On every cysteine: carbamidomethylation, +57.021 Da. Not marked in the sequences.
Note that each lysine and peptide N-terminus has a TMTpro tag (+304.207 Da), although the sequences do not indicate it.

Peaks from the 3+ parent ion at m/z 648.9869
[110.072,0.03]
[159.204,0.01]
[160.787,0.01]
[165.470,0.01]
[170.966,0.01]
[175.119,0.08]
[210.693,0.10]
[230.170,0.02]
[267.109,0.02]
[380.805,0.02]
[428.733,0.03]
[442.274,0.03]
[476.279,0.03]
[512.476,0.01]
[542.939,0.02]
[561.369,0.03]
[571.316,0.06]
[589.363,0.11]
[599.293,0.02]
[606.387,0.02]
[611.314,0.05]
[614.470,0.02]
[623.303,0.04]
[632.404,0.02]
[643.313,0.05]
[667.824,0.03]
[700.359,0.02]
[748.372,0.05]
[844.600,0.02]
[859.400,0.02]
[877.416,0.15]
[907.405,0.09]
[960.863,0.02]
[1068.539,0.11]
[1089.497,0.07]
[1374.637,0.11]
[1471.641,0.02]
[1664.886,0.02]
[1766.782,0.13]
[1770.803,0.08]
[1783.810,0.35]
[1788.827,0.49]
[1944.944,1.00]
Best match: unknown
Precursor neutral mass: 1943.939 Da

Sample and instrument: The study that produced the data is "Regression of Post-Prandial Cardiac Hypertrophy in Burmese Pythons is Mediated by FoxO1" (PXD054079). The sample is from Python bivittatus. Conditions of this sample: material: heart ventricle tissue; mixed: pooled feeding timepoints (TMT multiplex). Proteolysis was carried out with trypsin. Measurements were performed with Q Exactive HF-X as the instrument. Charge deconvolution was applied to those fragments whose charge was readable.